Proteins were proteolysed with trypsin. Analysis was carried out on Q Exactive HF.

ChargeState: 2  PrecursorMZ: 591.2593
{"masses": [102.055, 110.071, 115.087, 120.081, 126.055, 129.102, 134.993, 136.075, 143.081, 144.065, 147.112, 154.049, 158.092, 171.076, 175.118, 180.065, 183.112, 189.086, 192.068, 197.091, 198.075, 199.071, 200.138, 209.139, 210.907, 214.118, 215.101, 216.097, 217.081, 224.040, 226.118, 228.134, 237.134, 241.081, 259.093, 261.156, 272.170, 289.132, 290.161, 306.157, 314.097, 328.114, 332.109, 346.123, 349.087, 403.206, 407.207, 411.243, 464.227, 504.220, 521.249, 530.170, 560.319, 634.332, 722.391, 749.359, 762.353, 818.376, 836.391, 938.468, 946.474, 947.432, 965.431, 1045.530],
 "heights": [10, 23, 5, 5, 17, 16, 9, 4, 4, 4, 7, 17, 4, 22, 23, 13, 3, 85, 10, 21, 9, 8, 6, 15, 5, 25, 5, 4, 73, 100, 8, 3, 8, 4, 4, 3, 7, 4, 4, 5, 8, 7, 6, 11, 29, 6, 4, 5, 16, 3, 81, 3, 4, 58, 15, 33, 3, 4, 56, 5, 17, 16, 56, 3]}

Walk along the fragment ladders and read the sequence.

The precursor is at m/z 591.2593, its charge is 2+, and its neutral mass is 1180.504 Da.

Take water plus a proton (19.018) as the start and read the y series from the C-terminus:
y1 175.118: +156.100 = R
y2 306.157: +131.039 = M
y3 407.207: +101.050 = T
y4 464.227: +57.020 = G
y5 521.249: +57.022 = G
y6 634.332: +113.083 = L/I
y7 749.359: +115.027 = D
y8 836.391: +87.032 = S
y9 965.431: +129.040 = E
MH+ exceeds the last y ion by 216.08, corresponding to tentatively C + L/I, or D + T, or E + S, order unknown

b series, N-terminal end first, starting from the mass of a proton (1.007):
b2 217.081: +216.074 = tentatively C + L/I, or D + T, or E + S, order unknown
b3 346.123: +129.042 = E

Combined: [gap 216.074]ESDLGGTMR. These steps give only the mass of each gap. Read L as L or I.

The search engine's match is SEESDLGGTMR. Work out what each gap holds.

- SE: calculated 216.075, observed 216.074
Its calculated mass is 1180.503 Da, and the precursor gives 1180.504.

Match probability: 99%
Fragment matches:
| m/z | ion |
|---|---|
| 175.118 | y1 |
| 306.157 | y2 |
| 407.207 | y3 |
| 464.227 | y4 |
| 521.249 | y5 |
| 634.332 | y6 |
| 749.359 | y7 |
| 836.391 | y8 |
| 965.431 | y9 |
| 217.081 | b2 |
| 346.123 | b3 |
| 158.092 | y1-NH3 |
| 289.132 | y2-NH3 |
| 504.220 | y5-NH3 |
| 818.376 | y8-H2O |
| 199.071 | b2-H2O |
| 328.114 | b3-H2O |
| 530.170 | b5-H2O |
| 189.086 | a2 |
| 216.097 | int(GGT) |
| 228.134 | int(LGG) |
| 241.081 | int(EE-H2O) |
| 259.093 | int(EE) |
| 314.097 | int(ESD-H2O) |
| 332.109 | int(ESD) |
| 102.055 | immonium E |